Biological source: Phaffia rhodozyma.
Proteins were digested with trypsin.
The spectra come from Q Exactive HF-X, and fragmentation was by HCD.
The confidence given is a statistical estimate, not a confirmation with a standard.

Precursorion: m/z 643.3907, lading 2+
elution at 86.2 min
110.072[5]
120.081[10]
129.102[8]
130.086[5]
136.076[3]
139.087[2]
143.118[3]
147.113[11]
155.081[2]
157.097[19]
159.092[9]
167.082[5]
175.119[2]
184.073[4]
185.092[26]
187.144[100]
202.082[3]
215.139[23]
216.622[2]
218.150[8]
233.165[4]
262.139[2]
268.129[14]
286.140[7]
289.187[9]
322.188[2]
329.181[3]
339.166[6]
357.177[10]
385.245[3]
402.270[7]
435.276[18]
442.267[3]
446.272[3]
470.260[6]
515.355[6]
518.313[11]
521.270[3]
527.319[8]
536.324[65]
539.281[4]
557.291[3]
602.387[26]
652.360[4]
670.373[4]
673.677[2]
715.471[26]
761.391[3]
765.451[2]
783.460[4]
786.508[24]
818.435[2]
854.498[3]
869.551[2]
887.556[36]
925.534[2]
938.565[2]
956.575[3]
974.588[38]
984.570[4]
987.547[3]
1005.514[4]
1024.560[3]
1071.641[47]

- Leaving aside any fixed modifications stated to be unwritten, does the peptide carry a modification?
  No reportable modification.

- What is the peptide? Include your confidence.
  TLPSTALSLLAAK - 99%

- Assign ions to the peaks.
  147.113 y1+ +K, 218.150 y2+ +A, 289.187 y3+ +A, 402.270 y4+ +L, 515.355 y5+ +L, 602.387 y6+ +S, 715.471 y7+ +L, 786.508 y8+ +A, 887.556 y9+ +T, 974.588 y10+ +S, 1071.641 y11+ +P, 536.324 y11++, 215.139 b2+ +TL, 129.102 y1-H2O+, 130.086 y1-NH3+, 385.245 y4-NH3+, 869.551 y9-H2O+, 435.276 y9-H2O++, 956.575 y10-H2O+, 527.319 y11-H2O++, 187.144 a2+, 157.097 int PS-CO, 167.082 int PS-H2O, 185.092 int PS, 268.129 int PST-H2O, 286.140 int PST, 357.177 int PSTA, 470.260 int PSTAL, 557.291 int PSTALS

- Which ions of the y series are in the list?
  y1, y2, y3, y4, y5, y6, y7, y8, y9, y10 and y11.